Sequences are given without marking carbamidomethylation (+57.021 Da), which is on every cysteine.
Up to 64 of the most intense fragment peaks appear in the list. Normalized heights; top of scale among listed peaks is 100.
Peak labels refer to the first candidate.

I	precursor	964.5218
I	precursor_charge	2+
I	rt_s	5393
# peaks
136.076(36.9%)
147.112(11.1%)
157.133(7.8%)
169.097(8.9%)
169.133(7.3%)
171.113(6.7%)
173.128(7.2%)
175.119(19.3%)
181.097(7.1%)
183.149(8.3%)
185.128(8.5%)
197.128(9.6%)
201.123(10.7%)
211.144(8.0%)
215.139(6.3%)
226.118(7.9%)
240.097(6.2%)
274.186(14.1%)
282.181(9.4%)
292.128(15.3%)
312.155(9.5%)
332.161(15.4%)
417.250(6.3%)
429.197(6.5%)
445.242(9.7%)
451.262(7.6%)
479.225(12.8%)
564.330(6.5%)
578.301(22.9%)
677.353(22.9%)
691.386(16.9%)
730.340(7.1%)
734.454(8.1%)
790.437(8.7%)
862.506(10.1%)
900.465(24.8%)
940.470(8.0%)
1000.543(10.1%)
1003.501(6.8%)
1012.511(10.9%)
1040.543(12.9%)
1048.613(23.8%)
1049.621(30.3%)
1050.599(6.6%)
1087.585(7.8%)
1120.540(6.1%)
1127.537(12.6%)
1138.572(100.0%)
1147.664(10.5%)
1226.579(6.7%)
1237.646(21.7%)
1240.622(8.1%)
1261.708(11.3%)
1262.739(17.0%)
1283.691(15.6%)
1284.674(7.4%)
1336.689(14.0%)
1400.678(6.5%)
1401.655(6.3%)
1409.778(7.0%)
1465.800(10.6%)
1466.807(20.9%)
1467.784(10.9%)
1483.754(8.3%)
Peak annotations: 136.08 is Y immonium, 175.12 is y1, 183.15 is a2, 211.14 is b2, 274.19 is y2, 282.18 is b3, 332.16 is PAY internal, 417.25 is a4, 445.24 is b4, 479.23 is PAYF internal, 691.39 is b6, 730.34 is y6, 790.44 is b7, 940.47 is y8, 1138.57 is y10, 1237.65 is y11, 1336.69 is y12, 1483.75 is y13
Sequence: LPAYFVVPTPLPEDDVR (90%)
Chemical formula: C91H138N20O26
Error: +10.3 ppm
Matched intensity: 39%
Protein: Myotubularin-related protein 12 (Mtmr12, Q80TA6)
Protein positions: 239-255
Protein's organism: Mus musculus
Neutral mass: 1927.029 Da

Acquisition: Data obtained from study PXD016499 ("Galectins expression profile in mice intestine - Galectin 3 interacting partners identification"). Sample from Mus musculus. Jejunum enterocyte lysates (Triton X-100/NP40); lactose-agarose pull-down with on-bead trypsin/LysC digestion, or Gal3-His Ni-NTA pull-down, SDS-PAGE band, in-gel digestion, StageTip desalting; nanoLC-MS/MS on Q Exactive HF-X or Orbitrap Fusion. Recorded for this sample: strain: C57BL/6; material: jejunum enterocytes. The peptides result from digestion with trypsin. MS/MS fragmentation: HCD.